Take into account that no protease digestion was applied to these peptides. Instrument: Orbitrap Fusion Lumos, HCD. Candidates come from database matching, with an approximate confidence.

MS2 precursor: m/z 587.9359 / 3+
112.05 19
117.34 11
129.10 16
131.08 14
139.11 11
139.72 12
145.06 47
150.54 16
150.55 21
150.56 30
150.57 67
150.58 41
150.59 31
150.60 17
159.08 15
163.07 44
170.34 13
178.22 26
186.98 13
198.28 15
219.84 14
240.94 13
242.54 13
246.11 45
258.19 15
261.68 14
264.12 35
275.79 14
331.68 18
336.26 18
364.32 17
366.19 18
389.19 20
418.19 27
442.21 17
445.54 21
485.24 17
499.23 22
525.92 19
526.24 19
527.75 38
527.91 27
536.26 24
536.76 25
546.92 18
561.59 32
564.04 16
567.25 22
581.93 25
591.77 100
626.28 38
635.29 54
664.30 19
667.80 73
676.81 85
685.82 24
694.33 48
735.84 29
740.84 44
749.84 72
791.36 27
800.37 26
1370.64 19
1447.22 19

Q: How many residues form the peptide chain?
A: The peptide has 17 residues.

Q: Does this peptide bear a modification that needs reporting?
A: No, there is none to report.

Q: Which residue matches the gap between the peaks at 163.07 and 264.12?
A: The separation is 101.05, consistent with threonine (T) at residue mass 101.05.

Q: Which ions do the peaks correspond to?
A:
591.77: b11^2
676.81: b13-H2O^2
749.84: b14^2
635.29: b12^2
145.06: y2-H2O
246.11: y3-H2O
740.84: b14-H2O^2
163.07: y2
527.75: b10^2
626.28: b12-H2O^2
264.12: y3
418.19: int STQT
791.36: b15-H2O^2
800.37: b15^2
581.93: precursor-H2O^3
685.82: b13^2
536.26: b5-NH3
499.23: b9^2
389.19: b7^2
1370.64: b13
159.08: int TG
131.08: int TG-CO

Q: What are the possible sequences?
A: TTRHGHSGYGQSTQTGS (confidence 0.99)

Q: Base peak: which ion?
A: The signal at m/z 591.77 corresponds to b11^2, namely the first 11 residues (TTRHGHSGYGQ), charge 2+.

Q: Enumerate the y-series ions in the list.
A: y2 and y3.